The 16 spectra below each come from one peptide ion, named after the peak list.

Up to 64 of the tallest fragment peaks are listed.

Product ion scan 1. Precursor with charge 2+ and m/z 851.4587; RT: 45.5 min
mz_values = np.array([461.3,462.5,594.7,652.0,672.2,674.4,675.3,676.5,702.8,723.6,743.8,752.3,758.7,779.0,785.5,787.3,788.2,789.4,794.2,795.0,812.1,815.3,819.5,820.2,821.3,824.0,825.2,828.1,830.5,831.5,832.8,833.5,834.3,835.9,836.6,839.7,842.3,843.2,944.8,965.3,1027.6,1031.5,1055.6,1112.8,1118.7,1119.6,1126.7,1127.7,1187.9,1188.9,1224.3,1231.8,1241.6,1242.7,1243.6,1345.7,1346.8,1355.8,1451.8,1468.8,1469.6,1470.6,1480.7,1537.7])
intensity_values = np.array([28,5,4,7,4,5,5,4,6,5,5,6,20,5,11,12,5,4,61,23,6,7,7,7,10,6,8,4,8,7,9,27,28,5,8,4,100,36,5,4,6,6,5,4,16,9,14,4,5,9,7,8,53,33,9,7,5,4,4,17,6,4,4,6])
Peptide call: DAGLNLSSLRVDGGLSK (99%)
PTMs: none | Calculated monoisotopic mass: 1700.9057 Da | Explained intensity: 54% | Measured neutral mass: 1700.903 Da | Order taken from the database: G3-L4, L9-R10, S16-K17
Explained peaks: y5 (461.3) | y7 (675.3) | y9 (944.8) | y10 (1031.5) | y11 (1118.7) | y12 (1231.8) | y13 (1345.7) | y15^2 (758.7) | y16^2 (794.2) | b10 (1027.6) | b11 (1126.7) | b12 (1241.6) | b14 (1355.8) | b15 (1468.8) | b15-17 (1451.8) | precursor-18^2 (842.3) | y5 iso1 (462.5) | y11 iso1 (1119.6) | b11 iso1 (1127.7) | b12 iso1 (1242.7) | y13 iso1 (1346.8) | b15 iso1 (1469.6)

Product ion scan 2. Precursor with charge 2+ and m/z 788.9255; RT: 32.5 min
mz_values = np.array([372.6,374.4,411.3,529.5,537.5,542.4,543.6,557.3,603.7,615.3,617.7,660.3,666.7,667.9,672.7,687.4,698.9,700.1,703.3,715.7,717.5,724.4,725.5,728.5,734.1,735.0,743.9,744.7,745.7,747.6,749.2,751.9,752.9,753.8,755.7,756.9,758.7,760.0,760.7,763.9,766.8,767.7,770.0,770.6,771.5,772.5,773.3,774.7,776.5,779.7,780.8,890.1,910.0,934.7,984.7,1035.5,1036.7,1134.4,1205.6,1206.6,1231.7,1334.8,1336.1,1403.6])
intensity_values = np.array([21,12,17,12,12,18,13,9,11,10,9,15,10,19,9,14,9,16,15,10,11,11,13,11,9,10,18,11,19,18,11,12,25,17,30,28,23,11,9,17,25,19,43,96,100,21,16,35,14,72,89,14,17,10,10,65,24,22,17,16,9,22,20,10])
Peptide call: NKEAVGALQEYAKR (99%)
PTMs: none | Calculated monoisotopic mass: 1575.8369 Da | Explained intensity: 22% | Measured neutral mass: 1575.836 Da | Order taken from the database: N1-K2, A4-V5, G6-E10, A12-R14
Explained peaks: y3 (374.4) | y4 (537.5) | y9 (1035.5) | y11 (1205.6) | y11^2 (603.7) | y12 (1334.8) | y12^2 (667.9) | b5 (542.4) | y6-18 (776.5) | precursor-18^2 (779.7) | y9 iso1 (1036.7) | y11 iso1 (1206.6)

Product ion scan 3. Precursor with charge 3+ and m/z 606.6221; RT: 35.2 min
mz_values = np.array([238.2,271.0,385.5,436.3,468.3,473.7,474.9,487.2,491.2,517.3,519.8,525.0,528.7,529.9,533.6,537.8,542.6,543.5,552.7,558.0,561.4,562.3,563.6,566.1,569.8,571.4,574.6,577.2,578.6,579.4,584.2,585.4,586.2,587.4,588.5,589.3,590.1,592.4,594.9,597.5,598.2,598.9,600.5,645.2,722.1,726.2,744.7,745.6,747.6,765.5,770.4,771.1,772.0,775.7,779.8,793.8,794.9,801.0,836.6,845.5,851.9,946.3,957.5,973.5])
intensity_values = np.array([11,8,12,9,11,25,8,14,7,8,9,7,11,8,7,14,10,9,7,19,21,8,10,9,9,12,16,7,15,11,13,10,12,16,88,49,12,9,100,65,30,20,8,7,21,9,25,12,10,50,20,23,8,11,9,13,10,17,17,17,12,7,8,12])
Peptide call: GAAASSEAVQTPTDDELR (90%)
PTMs: none | Calculated monoisotopic mass: 1816.8439 Da | Explained intensity: 16% | Measured neutral mass: 1816.844 Da | Order taken from the database: G1-E7, Q10-T11, P12-R18
Explained peaks: y9^2 (537.8) | y10^2 (587.4) | b7 (574.6) | b8 (645.2) | b9 (744.7) | b11 (973.5) | y14-18^2 or b16^2 (765.5) | y7 or y16^2 (845.5) | b9 iso1 (745.6)

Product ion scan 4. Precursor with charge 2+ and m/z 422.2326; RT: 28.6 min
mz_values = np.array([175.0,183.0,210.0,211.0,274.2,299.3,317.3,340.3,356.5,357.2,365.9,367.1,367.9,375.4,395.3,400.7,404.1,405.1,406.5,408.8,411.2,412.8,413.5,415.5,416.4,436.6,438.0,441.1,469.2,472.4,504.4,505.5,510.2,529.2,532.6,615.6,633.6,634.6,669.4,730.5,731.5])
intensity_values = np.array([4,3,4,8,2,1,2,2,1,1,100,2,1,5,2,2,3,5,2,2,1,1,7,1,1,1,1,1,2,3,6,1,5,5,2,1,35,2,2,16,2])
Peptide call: LPEETVR (99%)
PTMs: none | Calculated monoisotopic mass: 842.4498 Da | Explained intensity: 71% | Measured neutral mass: 842.451 Da | Order taken from the database: T5-R7
Explained peaks: y3 (375.4) | y4 (504.4) | y5 (633.6) | y5^2 (317.3) | y6 (730.5) | y6^2 (365.9) | precursor-18^2 (413.5) | y4 iso1 (505.5) | y5 iso1 (634.6) | y6 iso1 (731.5)

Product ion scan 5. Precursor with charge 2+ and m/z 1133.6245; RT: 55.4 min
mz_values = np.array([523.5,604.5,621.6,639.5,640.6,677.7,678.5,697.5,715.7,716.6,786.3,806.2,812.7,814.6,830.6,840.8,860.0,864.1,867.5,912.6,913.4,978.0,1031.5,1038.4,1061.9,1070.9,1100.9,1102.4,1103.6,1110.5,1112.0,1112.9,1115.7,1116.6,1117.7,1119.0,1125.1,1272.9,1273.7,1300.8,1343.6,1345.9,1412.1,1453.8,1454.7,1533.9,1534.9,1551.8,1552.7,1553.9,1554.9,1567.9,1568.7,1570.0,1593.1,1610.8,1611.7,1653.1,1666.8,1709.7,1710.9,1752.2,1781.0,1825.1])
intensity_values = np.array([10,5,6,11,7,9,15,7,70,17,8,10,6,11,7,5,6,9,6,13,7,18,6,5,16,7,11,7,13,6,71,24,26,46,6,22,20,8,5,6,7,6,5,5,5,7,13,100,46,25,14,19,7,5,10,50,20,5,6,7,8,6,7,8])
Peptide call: SGPALNVGPIATAMRDTVQVLR (90%)
PTMs: none | Calculated monoisotopic mass: 2265.2263 Da | Explained intensity: 43% | Measured neutral mass: 2265.234 Da | Order taken from the database: S1-G2, P3-N6, P9-R15, Q19-R22
Explained peaks: y6 (715.7) | y7 (830.6) | y14^2 (786.3) | y15^2 (814.6) | y16^2 (864.1) | y20^2 (1061.9) | b7 (639.5) | b16 (1551.8) | b17 (1653.1) | b18 (1752.2) | y6-18 (697.5) | y7-18 (812.7) | y9-17 (1100.9) | y11-17 (1272.9) | b6-17 (523.5) | b7-18 (621.6) | b8-18 (678.5) | b16-18 (1533.9) | b16-17 (1534.9) | y18^2 or b11 (978.0) | y6 iso1 (716.6) | y11-17 iso1 (1273.7) | b16 iso1 (1552.7)

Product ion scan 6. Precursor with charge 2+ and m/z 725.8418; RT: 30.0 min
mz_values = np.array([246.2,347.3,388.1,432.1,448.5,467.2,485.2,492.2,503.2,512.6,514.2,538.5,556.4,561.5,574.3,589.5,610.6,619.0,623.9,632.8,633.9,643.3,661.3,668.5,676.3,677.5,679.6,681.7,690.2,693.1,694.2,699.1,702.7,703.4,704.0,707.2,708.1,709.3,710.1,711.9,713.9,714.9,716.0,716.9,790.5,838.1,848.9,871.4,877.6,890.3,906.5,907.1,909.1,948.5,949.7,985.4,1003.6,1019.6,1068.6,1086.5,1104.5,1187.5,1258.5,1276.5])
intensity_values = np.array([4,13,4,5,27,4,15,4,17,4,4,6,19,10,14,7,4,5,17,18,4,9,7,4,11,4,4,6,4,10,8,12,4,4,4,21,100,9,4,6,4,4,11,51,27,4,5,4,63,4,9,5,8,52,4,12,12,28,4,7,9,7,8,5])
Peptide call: ADSGTAASNDLTTAR (99%)
PTMs: none | Calculated monoisotopic mass: 1449.6696 Da | Explained intensity: 56% | Measured neutral mass: 1449.669 Da | Order taken from the database: A1-D2, G4-T5, N9-D10, T13-A14
Explained peaks: y3 (347.3) | y4 (448.5) | y5 (561.5) | y7 (790.5) | y8 (877.6) | y9 (948.5) | y10 (1019.6) | y12^2 (589.5) | y13^2 (632.8) | b5 (432.1) | b6 (503.2) | b7 (574.3) | b8 (661.3) | b10 (890.3) | b11 (1003.6) | b12 (1104.5) | b14 (1276.5) | y13-18^2 (623.9) | b6-18 (485.2) | b7-18 (556.4) | b8-18 (643.3) | b12-18 (1086.5) | precursor-18^2 (716.9) | y9 iso1 (949.7)

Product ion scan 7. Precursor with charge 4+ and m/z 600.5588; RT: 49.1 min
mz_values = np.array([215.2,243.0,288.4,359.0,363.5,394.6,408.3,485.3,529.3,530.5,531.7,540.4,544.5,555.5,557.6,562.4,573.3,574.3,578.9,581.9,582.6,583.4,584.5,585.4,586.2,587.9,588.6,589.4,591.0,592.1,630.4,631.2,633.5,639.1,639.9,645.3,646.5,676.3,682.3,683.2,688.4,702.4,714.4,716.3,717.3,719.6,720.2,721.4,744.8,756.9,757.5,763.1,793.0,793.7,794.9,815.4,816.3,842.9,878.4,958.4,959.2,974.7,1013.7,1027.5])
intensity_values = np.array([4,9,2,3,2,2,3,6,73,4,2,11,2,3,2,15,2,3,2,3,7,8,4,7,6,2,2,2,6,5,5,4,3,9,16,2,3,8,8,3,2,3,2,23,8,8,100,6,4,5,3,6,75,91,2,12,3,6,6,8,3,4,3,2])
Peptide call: IELEC(cam)AVPDLGDLKDLEDAKR (99%)
PTMs: carbamidomethylation on C5 | Calculated monoisotopic mass: 2398.2050 Da | Explained intensity: 38% | Measured neutral mass: 2398.206 Da | Order taken from the database: I1-E2, P8-D9, G11-R21
Explained peaks: y11^2 (630.4) | y14^2 (793.0) | y14^3 (529.3) | y17^2 (958.4) | y17^3 (639.1) | y18^3 (682.3) | b2 (243.0) | b4 (485.3) | b5 (645.3) | b6 (716.3) | b7 (815.4) | b9 (1027.5) | a2 (215.2) | b6 iso1 (717.3) | b7 iso1 (816.3)

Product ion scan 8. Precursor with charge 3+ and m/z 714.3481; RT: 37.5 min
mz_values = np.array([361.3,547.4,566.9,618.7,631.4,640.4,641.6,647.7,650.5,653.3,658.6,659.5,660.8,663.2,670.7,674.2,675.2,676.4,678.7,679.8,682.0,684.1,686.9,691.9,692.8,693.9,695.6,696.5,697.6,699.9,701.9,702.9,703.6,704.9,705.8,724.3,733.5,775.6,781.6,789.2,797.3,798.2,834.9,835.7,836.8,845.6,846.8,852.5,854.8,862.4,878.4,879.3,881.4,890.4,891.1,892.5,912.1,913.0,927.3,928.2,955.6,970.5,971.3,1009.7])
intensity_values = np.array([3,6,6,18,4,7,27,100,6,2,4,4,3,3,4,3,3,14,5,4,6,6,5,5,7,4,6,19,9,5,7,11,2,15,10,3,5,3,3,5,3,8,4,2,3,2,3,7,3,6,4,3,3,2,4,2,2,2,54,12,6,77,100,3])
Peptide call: TAEGM(ox)VGKTQLFSVENNSGR (90%)
PTMs: oxidation on M5 | Calculated monoisotopic mass: 2140.0219 Da | Explained intensity: 6% | Measured neutral mass: 2140.022 Da | Order taken from the database: T1-L11, S13-V14, N16-R20
Explained peaks: y5 (547.4) | y6 (676.4) | y8 (862.4) | y9 (1009.7) | b15^2 (798.2)

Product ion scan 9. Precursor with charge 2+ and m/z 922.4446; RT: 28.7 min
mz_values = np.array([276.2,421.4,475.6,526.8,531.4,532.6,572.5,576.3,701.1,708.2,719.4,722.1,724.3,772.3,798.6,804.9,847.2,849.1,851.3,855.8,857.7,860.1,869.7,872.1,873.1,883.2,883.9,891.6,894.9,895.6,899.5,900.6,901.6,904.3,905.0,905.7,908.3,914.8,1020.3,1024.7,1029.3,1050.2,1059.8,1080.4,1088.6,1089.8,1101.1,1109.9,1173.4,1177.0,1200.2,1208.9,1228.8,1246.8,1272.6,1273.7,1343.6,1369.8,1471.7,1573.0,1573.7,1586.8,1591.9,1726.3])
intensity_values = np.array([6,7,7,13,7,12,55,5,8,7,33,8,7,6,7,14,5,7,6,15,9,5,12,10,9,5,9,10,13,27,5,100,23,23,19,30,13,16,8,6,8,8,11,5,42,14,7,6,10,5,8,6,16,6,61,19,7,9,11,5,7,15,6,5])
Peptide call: TRGAADVNENPTSSATPR (99%)
PTMs: none | Calculated monoisotopic mass: 1842.8820 Da | Explained intensity: 28% | Measured neutral mass: 1842.875 Da | Order taken from the database: G3-D6, E9-P11, T12-S13, S14-A15, P17-R18
Explained peaks: y5 (531.4) | y7 (719.4) | y10 (1059.8) | y11 (1173.4) | y12 (1272.6) | y16 (1586.8) | y17^2 (872.1) | b6 (572.5) | b15 (1471.7) | b16 (1573.0) | y8-18 (798.6) | y12 iso1 (1273.7)

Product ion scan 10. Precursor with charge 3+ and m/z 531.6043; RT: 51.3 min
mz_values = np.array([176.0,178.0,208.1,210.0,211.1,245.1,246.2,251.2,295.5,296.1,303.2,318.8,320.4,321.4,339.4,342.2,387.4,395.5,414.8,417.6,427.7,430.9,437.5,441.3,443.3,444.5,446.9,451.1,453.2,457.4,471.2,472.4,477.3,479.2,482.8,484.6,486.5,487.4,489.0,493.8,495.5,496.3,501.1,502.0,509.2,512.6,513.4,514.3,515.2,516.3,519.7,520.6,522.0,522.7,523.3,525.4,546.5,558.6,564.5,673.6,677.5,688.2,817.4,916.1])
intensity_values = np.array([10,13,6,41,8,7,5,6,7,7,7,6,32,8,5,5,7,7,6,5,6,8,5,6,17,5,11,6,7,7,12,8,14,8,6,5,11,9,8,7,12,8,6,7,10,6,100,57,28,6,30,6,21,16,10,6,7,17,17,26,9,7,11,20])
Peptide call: GAAM(ox)DLLEVISSNTR (90%)
PTMs: oxidation on M4 | Calculated monoisotopic mass: 1591.7876 Da | Explained intensity: 6% | Measured neutral mass: 1591.791 Da | Order taken from the database: G1-E8, S12-R15
Explained peaks: y4 (477.3) | y5 (564.5) | y6 (677.5) | b8 (817.4)

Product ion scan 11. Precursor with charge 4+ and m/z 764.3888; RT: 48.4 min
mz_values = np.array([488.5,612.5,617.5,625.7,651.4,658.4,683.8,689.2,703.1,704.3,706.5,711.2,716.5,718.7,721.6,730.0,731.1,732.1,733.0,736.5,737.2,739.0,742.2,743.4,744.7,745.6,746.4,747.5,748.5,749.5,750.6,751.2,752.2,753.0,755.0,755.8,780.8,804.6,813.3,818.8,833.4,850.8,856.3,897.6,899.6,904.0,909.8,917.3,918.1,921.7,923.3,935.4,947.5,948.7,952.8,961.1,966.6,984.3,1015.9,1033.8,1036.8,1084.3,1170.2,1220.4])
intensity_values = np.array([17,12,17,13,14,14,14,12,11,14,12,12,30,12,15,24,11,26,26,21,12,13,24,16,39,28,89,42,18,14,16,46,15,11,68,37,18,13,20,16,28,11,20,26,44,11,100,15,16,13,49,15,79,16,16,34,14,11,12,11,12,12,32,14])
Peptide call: NTINDPNVAGKLDDADKNAVTTAVEEALR (98%)
PTMs: none | Calculated monoisotopic mass: 3053.5265 Da | Explained intensity: 27% | Measured neutral mass: 3053.526 Da | Order taken from the database: N1-T2, I3-A19, T22-A23, V24-E26
Explained peaks: y6 (716.5) | y27^3 (947.5) | b19^2 (984.3) | b20^2 (1033.8) | b21^2 (1084.3) | b23^2 (1170.2) | b26^3 (899.6) | b27^3 (923.3) | b28^3 (961.1) | y17^2 or y26^3 (909.8)

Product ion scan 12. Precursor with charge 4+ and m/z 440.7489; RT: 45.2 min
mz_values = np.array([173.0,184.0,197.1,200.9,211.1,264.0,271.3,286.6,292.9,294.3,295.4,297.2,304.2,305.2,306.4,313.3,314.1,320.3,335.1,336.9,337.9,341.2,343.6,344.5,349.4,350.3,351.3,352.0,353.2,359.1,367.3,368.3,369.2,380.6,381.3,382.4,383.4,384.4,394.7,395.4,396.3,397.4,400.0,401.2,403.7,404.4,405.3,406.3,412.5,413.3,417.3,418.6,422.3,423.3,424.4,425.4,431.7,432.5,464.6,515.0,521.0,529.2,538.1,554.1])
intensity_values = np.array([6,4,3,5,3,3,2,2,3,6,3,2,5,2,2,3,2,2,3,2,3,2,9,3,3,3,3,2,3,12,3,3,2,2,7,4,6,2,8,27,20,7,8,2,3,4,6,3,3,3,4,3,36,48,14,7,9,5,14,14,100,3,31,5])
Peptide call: TVKDLEM(ox)ELIQLRR (95%)
PTMs: oxidation on M7 | Calculated monoisotopic mass: 1758.9662 Da | Explained intensity: 32% | Measured neutral mass: 1758.966 Da | Order taken from the database: T1-V2, K3-E6, E8-R14
Explained peaks: y7^2 (464.6) | y8^3 (359.1) | y12^3 (521.0) | y5^2 or b6^2 (343.6) | y8^2 or b9^2 (538.1)

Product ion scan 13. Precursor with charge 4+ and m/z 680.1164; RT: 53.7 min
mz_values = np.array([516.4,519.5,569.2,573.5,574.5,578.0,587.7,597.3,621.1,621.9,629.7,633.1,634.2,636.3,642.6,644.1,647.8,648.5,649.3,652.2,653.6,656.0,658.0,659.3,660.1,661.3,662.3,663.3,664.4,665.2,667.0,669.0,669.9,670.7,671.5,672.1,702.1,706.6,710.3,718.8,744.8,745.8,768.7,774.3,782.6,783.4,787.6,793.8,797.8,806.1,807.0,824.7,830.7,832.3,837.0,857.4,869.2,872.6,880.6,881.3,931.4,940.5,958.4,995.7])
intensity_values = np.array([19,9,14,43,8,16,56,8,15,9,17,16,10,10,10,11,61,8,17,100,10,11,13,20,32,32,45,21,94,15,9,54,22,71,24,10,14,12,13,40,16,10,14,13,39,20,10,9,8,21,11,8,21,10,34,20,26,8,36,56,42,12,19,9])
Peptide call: IPEGSIIM(ox)TPVQVAQHLLGEQERR (99%)
PTMs: oxidation on M8 | Calculated monoisotopic mass: 2716.4330 Da | Explained intensity: 24% | Measured neutral mass: 2716.436 Da | Order taken from the database: I1-I6, P10-V11, A14-L18, G19-R24
Explained peaks: y6 (774.3) | y11^2 (669.0) | y12^2 (718.8) | y13^2 (782.6) | y15^2 (880.6) | y15^3 (587.7) | y16^2 (931.4) | b6 (597.3) | b7 (710.3) | b8 (857.4) | b9 (958.4) | b9-18 (940.5)

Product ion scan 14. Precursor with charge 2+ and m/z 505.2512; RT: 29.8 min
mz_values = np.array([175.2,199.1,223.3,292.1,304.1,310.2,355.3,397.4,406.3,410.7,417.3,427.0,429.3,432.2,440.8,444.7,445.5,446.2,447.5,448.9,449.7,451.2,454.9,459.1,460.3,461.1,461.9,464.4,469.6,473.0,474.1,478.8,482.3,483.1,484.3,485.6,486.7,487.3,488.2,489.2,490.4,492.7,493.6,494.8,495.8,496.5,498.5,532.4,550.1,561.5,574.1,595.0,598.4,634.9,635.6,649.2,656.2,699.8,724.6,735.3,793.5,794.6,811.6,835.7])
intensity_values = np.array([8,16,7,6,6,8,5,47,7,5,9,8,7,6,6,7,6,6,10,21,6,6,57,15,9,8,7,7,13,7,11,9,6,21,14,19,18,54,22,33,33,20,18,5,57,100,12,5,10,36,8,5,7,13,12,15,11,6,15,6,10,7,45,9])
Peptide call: TPSYTVADR (99%)
PTMs: none | Calculated monoisotopic mass: 1008.4876 Da | Explained intensity: 32% | Measured neutral mass: 1008.488 Da | Order taken from the database: A7-D8
Explained peaks: y1 (175.2) | y5 (561.5) | y6 (724.6) | y7 (811.6) | y7^2 (406.3) | y8^2 (454.9) | b2 (199.1) | b5 (550.1) | b6 (649.2) | y7-18 (793.5) | b5-18 (532.4) | precursor-18^2 (496.5)

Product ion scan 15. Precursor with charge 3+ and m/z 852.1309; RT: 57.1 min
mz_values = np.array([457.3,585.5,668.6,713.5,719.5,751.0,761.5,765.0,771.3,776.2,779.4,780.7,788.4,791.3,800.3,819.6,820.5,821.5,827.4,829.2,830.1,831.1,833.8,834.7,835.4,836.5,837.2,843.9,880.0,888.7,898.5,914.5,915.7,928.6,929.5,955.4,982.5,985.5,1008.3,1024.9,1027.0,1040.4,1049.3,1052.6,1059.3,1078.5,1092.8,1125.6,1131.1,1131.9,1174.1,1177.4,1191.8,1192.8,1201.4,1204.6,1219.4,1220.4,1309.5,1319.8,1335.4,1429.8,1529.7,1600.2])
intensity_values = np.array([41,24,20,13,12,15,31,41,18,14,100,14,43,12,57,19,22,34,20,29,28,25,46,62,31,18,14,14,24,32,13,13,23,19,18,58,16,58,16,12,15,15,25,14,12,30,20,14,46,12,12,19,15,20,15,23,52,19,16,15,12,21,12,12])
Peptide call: LIGPSIVVPEDVPIVAGAEIQYM(ox)K (90%)
PTMs: oxidation on M23 | Calculated monoisotopic mass: 2553.3764 Da | Explained intensity: 43% | Measured neutral mass: 2553.371 Da | Order taken from the database: L1-V8, P9-V12, P13-I14, E19-I20
Explained peaks: y3 (457.3) | y6 (827.4) | y7 (898.5) | y8 (955.4) | y10 (1125.6) | y12 (1335.4) | y12^2 (668.6) | y16^2 (888.7) | b8 (779.4) | b12 (1219.4) | b14 (1429.8) | b15^2 (765.0) | b16^2 (800.3) | b17^2 (829.2) | b20^2 (985.5) | b22^2 (1131.1) | b23^2 (1204.6) | b8-18 (761.5) | b12 iso1 (1220.4)

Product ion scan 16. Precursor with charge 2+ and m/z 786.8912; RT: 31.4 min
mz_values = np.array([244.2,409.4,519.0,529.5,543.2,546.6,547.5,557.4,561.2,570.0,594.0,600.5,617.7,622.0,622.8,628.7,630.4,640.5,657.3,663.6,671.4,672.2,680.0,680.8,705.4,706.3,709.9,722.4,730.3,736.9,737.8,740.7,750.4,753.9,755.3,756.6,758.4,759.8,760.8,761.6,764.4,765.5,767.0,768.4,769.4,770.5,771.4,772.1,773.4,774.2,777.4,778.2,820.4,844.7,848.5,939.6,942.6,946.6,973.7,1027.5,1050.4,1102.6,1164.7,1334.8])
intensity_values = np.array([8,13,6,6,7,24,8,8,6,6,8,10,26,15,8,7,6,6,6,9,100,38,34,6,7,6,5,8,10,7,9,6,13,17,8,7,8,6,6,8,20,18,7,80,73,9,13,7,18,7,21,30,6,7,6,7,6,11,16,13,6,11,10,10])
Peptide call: VDQKEENLAHFSR (99%)
PTMs: none | Calculated monoisotopic mass: 1571.7692 Da | Explained intensity: 26% | Measured neutral mass: 1571.768 Da | Order taken from the database: Q3-K4, F11-R13
Explained peaks: y3 (409.4) | y4 (546.6) | y5 (617.7) | y6 (730.3) | y7 (844.7) | y8 (973.7) | y9 (1102.6) | y11^2 (680.0) | y12^2 (737.8) | b5 (600.5) | b9 (1027.5) | b10 (1164.7) | y2-18 (244.2) | y4-17 (529.5) | b8-17 (939.6) | precursor-18^2 (778.2) | y4 iso1 (547.5)

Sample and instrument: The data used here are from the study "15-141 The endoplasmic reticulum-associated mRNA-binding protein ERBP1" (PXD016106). This sample is of Trypanosoma brucei origin. Tandem affinity purification of TAP-ERBP1 (IgG sepharose, TEV cleavage, calmodulin column, EGTA elution) from bloodstream-form T. brucei; co-purifying proteins analysed by LC-MS on an LTQ Orbitrap; label-free quantification. Sample conditions: material: bloodstream-form cells, affinity-purified protein complexes; extract: tandem affinity purification eluate. The digestion used trypsin. Instrument: LTQ Orbitrap (fragmentation by CID). Expect fragment mass errors of up to 0.5 m/z.